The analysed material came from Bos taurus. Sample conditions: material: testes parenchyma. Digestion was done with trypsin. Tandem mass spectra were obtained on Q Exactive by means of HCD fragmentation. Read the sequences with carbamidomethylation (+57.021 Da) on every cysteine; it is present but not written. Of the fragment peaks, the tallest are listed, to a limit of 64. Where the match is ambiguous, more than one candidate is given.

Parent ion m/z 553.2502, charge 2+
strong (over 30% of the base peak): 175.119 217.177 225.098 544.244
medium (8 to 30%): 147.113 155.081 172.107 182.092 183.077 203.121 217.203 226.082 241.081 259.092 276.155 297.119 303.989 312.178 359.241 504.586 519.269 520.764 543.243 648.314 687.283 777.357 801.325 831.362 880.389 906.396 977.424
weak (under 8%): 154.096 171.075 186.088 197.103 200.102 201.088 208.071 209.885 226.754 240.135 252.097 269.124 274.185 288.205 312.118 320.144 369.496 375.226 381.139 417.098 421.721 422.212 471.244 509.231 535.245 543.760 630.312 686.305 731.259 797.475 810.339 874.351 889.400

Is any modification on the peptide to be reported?
The answer is no.

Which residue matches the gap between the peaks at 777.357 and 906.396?
Gap: 129.039 | Match: glutamate (E) | Residue mass: 129.043

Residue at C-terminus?
Arginine [R].

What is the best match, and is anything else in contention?
QAEEECALR (99%)

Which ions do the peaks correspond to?
  175.119 y(1) +R
  288.205 y(2) +L
  359.241 y(3) +A
  519.269 y(4) +C
  648.314 y(5) +E
  777.357 y(6) +E
  906.396 y(7) +E
  977.424 y(8) +A
  200.102 b(2) +QA
  630.312 y(5)-H2O
  182.092 b(2)-H2O
  183.077 b(2)-NH3
  312.118 b(3)-NH3
  172.107 a(2)
  544.244 p-H2O^2

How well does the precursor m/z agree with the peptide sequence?
The calculated m/z comes out at 553.2508, for an error of -1.0 ppm.

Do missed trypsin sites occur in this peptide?
No missed cleavages.